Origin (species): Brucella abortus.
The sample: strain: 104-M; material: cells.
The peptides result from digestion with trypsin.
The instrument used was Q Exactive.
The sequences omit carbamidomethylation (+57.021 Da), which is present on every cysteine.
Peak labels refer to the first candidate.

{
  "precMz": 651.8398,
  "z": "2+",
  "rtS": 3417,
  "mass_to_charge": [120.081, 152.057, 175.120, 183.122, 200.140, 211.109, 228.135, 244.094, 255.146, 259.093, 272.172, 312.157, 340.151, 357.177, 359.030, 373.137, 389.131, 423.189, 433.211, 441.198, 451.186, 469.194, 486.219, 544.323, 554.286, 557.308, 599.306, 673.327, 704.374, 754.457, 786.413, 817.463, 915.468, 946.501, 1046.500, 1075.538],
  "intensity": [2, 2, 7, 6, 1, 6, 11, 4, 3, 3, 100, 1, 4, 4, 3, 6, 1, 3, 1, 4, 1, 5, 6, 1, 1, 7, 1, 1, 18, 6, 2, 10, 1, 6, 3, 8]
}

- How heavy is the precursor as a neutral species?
  Computed: 1301.665 Da. Method: (m/z − 1.00728) × 2.

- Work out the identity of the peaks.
  y1 (175.120), y2 (272.172), y5 (557.308), y6 (704.374), y7 (817.463), y8 (946.501), y9 (1075.538), b2 (228.135), b3 (357.177), b4 (486.219), b5 (599.306), y2-NH3 (255.146), b2-NH3 (211.109), b3-NH3 (340.151), b4-NH3 (469.194), a2 (200.140), internal-NE (244.094), internal-EE (259.093), internal-NEE (373.137), internal-FGLD (433.211), immonium F (120.081)

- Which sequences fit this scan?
  LNEEIFGLDPR, probability 0.99

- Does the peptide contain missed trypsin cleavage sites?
  It has none.

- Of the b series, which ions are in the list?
  b2, b3, b4 and b5.

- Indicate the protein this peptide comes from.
  Large ribosomal subunit protein uL4 (rplD, Q57CQ9), residues 18 to 28.

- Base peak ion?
  m/z 272.172 is identified as y2, representing the last 2 residues (PR), charge 1+.